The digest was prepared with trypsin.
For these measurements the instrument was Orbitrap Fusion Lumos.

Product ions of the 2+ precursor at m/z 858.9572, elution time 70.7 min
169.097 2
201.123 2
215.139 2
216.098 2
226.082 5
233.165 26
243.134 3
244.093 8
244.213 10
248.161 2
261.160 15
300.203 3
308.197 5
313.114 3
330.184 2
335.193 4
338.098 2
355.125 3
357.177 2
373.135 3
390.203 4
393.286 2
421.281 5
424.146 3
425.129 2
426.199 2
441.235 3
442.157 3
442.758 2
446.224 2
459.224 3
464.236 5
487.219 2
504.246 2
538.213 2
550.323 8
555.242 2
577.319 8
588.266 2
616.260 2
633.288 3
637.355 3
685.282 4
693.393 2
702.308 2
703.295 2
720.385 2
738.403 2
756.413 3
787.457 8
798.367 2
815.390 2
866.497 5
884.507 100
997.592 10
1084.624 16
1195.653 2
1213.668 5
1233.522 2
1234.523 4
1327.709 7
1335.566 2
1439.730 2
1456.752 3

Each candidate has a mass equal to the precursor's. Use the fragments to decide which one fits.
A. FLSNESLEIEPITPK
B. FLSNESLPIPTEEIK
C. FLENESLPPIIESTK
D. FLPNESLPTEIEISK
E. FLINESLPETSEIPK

Answer C: FLENESLPPIIESTK. Count of matched b and y ions: 2 for A, 2 for B, 16 for C, 2 for D and 2 for E.

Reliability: 99%
Peak identities:
* 201.123 = internal-SL
* 215.139 = internal-LE-CO
* 216.098 = internal-EN-CO
* 226.082 = internal-EN-H2O
* 233.165 = a2
* 243.134 = internal-LE
* 244.093 = internal-EN
* 248.161 = y2
* 261.160 = b2
* 308.197 = internal-LPP
* 335.193 = y3
* 355.125 = internal-ENE-H2O
* 357.177 = internal-LEN
* 373.135 = internal-ENE
* 390.203 = b3
* 421.281 = internal-LPPI
* 442.758 = y8²⁺
* 446.224 = y4-H2O
* 464.236 = y4
* 487.219 = b4-NH3
* 504.246 = b4
* 550.323 = internal-PPIIE
* 577.319 = y5
* 616.260 = b5-NH3
* 633.288 = b5
* 637.355 = internal-PPIIES
* 702.308 = b6-H2O
* 703.295 = b6-NH3
* 787.457 = y7
* 815.390 = b7-H2O
* 866.497 = y8-H2O
* 884.507 = y8
* 997.592 = y9
* 1084.624 = y10
* 1195.653 = y11-H2O
* 1213.668 = y11
* 1327.709 = y12
* 1439.730 = y13-NH3
* 1456.752 = y13